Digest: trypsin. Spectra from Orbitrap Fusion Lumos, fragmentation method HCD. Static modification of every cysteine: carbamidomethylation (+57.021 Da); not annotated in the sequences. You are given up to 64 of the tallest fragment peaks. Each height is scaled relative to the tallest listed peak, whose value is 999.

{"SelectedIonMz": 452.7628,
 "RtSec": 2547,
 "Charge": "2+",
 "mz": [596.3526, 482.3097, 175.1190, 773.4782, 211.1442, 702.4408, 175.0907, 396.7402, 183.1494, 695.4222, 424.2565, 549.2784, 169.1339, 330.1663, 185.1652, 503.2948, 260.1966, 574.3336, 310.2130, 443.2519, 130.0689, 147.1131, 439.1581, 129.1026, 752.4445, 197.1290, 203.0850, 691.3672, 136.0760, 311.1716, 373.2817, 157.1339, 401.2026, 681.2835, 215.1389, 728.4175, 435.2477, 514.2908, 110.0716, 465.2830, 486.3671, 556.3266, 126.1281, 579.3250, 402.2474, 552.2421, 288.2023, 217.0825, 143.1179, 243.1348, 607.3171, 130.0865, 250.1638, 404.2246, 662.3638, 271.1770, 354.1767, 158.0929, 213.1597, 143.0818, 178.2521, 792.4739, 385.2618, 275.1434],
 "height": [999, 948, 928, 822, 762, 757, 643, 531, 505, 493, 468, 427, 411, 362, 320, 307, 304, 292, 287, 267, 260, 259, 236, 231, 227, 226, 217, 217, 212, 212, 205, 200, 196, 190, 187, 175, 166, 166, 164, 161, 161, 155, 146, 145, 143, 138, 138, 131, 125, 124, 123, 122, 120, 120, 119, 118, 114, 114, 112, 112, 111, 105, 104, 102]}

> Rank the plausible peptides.
MASEILLK - very high

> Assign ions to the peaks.
129.1026 [y1-H2O] | 130.0865 [y1-NH3] | 147.1131 [y1] | 175.0907 [a2] | 203.0850 [b2] | 260.1966 [y2] | 373.2817 [y3] | 486.3671 [y4] | 702.4408 [y6] | 773.4782 [y7]

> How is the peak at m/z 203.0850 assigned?
The signal at m/z 203.0850 is annotated b2: the first 2 residues (MA), charge 1+.